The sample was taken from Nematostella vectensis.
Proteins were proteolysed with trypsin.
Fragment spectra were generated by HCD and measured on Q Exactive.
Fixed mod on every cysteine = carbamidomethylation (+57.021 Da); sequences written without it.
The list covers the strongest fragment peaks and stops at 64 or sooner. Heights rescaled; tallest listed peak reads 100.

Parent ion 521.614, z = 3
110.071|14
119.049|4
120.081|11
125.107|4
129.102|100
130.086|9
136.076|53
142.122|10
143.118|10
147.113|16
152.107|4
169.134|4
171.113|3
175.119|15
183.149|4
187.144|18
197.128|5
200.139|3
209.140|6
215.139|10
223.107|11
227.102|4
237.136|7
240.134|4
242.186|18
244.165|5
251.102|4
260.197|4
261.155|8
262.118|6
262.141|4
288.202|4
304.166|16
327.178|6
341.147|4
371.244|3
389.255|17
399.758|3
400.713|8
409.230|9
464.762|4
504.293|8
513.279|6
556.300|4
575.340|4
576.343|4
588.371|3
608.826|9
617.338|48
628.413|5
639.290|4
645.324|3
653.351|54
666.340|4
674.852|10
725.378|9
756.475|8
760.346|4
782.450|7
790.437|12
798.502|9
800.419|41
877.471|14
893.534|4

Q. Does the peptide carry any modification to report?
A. No, nothing to report.

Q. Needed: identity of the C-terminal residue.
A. Residue: arginine (R).

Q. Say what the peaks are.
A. 110.071 = imm(H); 175.119 = y1; 187.144 = a2; 197.128 = b2-H2O; 215.139 = b2; 288.202 = y2; 341.147 = int(PEN); 504.293 = y8++; 608.826 = y10-NH3++; 617.338 = y10++; 628.413 = y5; 666.340 = y11-NH3++; 674.852 = y11++; 725.378 = y12++; 756.475 = y6; 893.534 = y7

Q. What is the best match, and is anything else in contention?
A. LTDPENHQQLVLR
ID confidence: 0.99

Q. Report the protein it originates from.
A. trimethyllysine dioxygenase (NEMVEDRAFT_v1g208460, A7S8L4), residues 352 to 364; number of other genes with the same peptide: 1.

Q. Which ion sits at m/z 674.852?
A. At m/z 674.852 the ion is y11++, which denotes the last 11 residues (DPENHQQLVLR), charge 2+.

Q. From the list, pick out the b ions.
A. b2.

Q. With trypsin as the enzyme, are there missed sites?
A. Zero missed sites.